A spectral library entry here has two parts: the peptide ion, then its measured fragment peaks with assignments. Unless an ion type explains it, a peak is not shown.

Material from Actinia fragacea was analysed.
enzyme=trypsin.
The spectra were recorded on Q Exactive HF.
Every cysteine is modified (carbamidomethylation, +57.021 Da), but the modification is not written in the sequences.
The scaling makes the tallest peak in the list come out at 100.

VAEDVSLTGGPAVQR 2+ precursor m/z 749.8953
```
  mass 101.071, rel 5, ion imm Q
  mass 102.055, rel 4, ion imm E
  mass 143.117, rel 11, ion a2
  mass 171.112, rel 26, ion b2
  mass 175.119, rel 16, ion y1
  mass 201.086, rel 6, ion internal AE
  mass 201.123, rel 5, ion internal SL
  mass 215.138, rel 5, ion internal LT
  mass 245.076, rel 13, ion internal ED
  mass 283.139, rel 5, ion internal GGPA
  mass 300.155, rel 7, ion b3
  mass 303.176, rel 10, ion y2
  mass 316.113, rel 15, ion internal AED
  mass 344.144, rel 4, ion internal EDV
  mass 387.187, rel 8, ion a4
  mass 415.181, rel 34, ion b4
  mass 486.253, rel 8, ion a5
  mass 514.249, rel 6, ion b5
  mass 570.333, rel 11, ion y5
  mass 583.269, rel 4, ion b6-18
  mass 627.355, rel 20, ion y6
  mass 684.376, rel 58, ion y7
  mass 785.423, rel 87, ion y8
  mass 898.508, rel 28, ion y9
  mass 985.539, rel 100, ion y10
  mass 1084.610, rel 15, ion y11
  mass 1199.634, rel 16, ion y12
  mass 1328.673, rel 7, ion y13
```
Match confidence: 99%

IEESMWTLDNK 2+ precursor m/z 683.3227
```
  mass 102.055, rel 18, ion imm E
  mass 104.053, rel 14, ion imm M
  mass 129.102, rel 59, ion y1-18
  mass 130.086, rel 15, ion y1-17
  mass 147.112, rel 27, ion y1
  mass 159.091, rel 22, ion imm W
  mass 215.138, rel 100, ion a2
  mass 217.081, rel 8, ion internal ES
  mass 243.133, rel 90, ion b2
  mass 244.127, rel 8, ion y2-17
  mass 259.091, rel 9, ion internal EE
  mass 261.155, rel 46, ion y2
  mass 328.113, rel 12, ion internal EES-18
  mass 346.122, rel 11, ion internal EES
  mass 372.175, rel 9, ion b3
  mass 376.181, rel 30, ion y3
  mass 441.197, rel 8, ion b4-18
  mass 489.265, rel 36, ion y4
  mass 590.312, rel 55, ion y5
  mass 758.377, rel 9, ion y6-18
  mass 776.391, rel 52, ion y6
  mass 907.430, rel 22, ion y7
  mass 972.448, rel 8, ion b8-18
  mass 973.458, rel 8, ion b8-18+i
  mass 994.459, rel 37, ion y8
  mass 1105.486, rel 18, ion b9
  mass 1123.505, rel 56, ion y9
  mass 1252.547, rel 27, ion y10
```
Match confidence: 99%

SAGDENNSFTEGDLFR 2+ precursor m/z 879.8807
```
  mass 102.055, rel 12, ion imm E
  mass 120.081, rel 13, ion imm F
  mass 131.081, rel 23, ion a2
  mass 159.076, rel 40, ion b2
  mass 173.055, rel 8, ion internal GD
  mass 175.118, rel 37, ion y1
  mass 216.097, rel 9, ion b3
  mass 244.092, rel 10, ion internal EN
  mass 245.076, rel 12, ion internal DE
  mass 284.087, rel 6, ion internal GDE-18
  mass 302.098, rel 5, ion internal GDE
  mass 313.113, rel 9, ion b4-18
  mass 322.186, rel 20, ion y2
  mass 331.123, rel 22, ion b4
  mass 373.133, rel 6, ion internal AGDE
  mass 435.270, rel 38, ion y3
  mass 442.155, rel 9, ion b5-18
  mass 460.165, rel 14, ion b5
  mass 550.295, rel 9, ion y4
  mass 557.181, rel 6, ion b6-17
  mass 574.208, rel 6, ion b6
  mass 607.318, rel 64, ion y5
  mass 671.223, rel 8, ion b7-17
  mass 736.359, rel 47, ion y6
  mass 758.262, rel 6, ion b8-17
  mass 819.394, rel 6, ion y7-18
  mass 837.407, rel 100, ion y7
  mass 984.474, rel 80, ion y8
  mass 1053.500, rel 12, ion y9-18
  mass 1071.507, rel 81, ion y9
  mass 1168.519, rel 11, ion y10-17
  mass 1185.549, rel 44, ion y10
  mass 1282.567, rel 18, ion y11-17
  mass 1299.595, rel 50, ion y11
  mass 1411.603, rel 8, ion y12-17
  mass 1428.631, rel 15, ion y12
  mass 1543.659, rel 7, ion y13
  mass 1600.678, rel 7, ion y14
```
Match confidence: 99%

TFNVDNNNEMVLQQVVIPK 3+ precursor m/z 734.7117
```
  mass 101.071, rel 24, ion imm Q
  mass 102.055, rel 18, ion imm E
  mass 104.053, rel 28, ion imm M
  mass 120.081, rel 32, ion imm F
  mass 129.102, rel 41, ion y1-18
  mass 130.086, rel 15, ion y1-17
  mass 147.112, rel 29, ion y1
  mass 221.127, rel 32, ion a2
  mass 226.155, rel 16, ion y2-18
  mass 244.165, rel 100, ion y2
  mass 249.123, rel 17, ion b2
  mass 327.202, rel 11, ion internal QVV
  mass 357.248, rel 23, ion y3
  mass 363.165, rel 16, ion b3
  mass 456.315, rel 9, ion y4
  mass 469.277, rel 11, ion internal VLQQ
  mass 683.440, rel 14, ion y6
  mass 811.497, rel 16, ion y7
  mass 924.587, rel 22, ion y8
  mass 1023.646, rel 9, ion y9
  mass 1031.404, rel 9, ion b9-17
  mass 1048.426, rel 19, ion b9
```
Match confidence: 99%

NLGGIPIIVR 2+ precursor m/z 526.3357
```
  mass 158.092, rel 2, ion y1-17
  mass 175.118, rel 13, ion y1
  mass 183.149, rel 4, ion internal IP-28
  mass 200.139, rel 75, ion a2
  mass 211.107, rel 3, ion b2-17
  mass 211.143, rel 6, ion internal IP
  mass 228.134, rel 26, ion b2
  mass 285.155, rel 5, ion b3
  mass 299.207, rel 5, ion y5(2+)
  mass 314.181, rel 2, ion a4
  mass 324.227, rel 4, ion internal IPI
  mass 325.150, rel 4, ion b4-17
  mass 342.176, rel 14, ion b4
  mass 370.244, rel 2, ion y3-17
  mass 387.271, rel 3, ion y3
  mass 580.380, rel 5, ion y5-17
  mass 597.406, rel 69, ion y5
  mass 710.489, rel 3, ion y6
  mass 767.511, rel 12, ion y7
  mass 824.532, rel 100, ion y8
```
Match confidence: 99%

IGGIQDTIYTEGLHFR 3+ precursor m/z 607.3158
```
  mass 101.071, rel 14, ion imm Q
  mass 102.055, rel 4, ion imm E
  mass 110.071, rel 5, ion imm H
  mass 136.075, rel 40, ion imm Y
  mass 143.118, rel 37, ion a2
  mass 171.112, rel 29, ion b2
  mass 175.118, rel 13, ion y1
  mass 187.143, rel 8, ion internal TI-28
  mass 200.139, rel 12, ion a3
  mass 215.138, rel 4, ion internal TI
  mass 217.081, rel 4, ion internal DT
  mass 228.134, rel 43, ion b3
  mass 242.149, rel 7, ion internal IQ
  mass 244.092, rel 16, ion internal QD
  mass 312.154, rel 8, ion internal DTI-18
  mass 313.222, rel 22, ion a4
  mass 322.187, rel 17, ion y2
  mass 327.129, rel 11, ion internal QDT-18
  mass 330.164, rel 4, ion internal DTI
  mass 341.217, rel 5, ion b4
  mass 345.139, rel 13, ion internal QDT
  mass 356.191, rel 5, ion internal GGIQ
  mass 430.224, rel 7, ion y7(2+)
  mass 442.218, rel 4, ion y3-17
  mass 458.223, rel 5, ion internal IQDT
  mass 459.245, rel 20, ion y3
  mass 511.754, rel 9, ion y8(2+)
  mass 572.327, rel 6, ion y4
  mass 584.302, rel 5, ion b6
  mass 629.350, rel 47, ion y5
  mass 667.337, rel 9, ion b7-18
  mass 676.331, rel 4, ion y11(2+)
  mass 685.349, rel 5, ion b7
  mass 731.356, rel 10, ion y12-18(2+)
  mass 731.855, rel 10, ion y12-17(2+)
  mass 758.391, rel 35, ion y6
  mass 780.420, rel 4, ion b8-18
  mass 859.440, rel 72, ion y7
  mass 1004.494, rel 8, ion y8-18
  mass 1005.483, rel 9, ion y8-17
  mass 1022.502, rel 100, ion y8
  mass 1135.586, rel 22, ion y9
  mass 1236.633, rel 19, ion y10
  mass 1351.661, rel 21, ion y11
  mass 1462.690, rel 4, ion y12-17
  mass 1479.714, rel 4, ion y12
```
Match confidence: 99%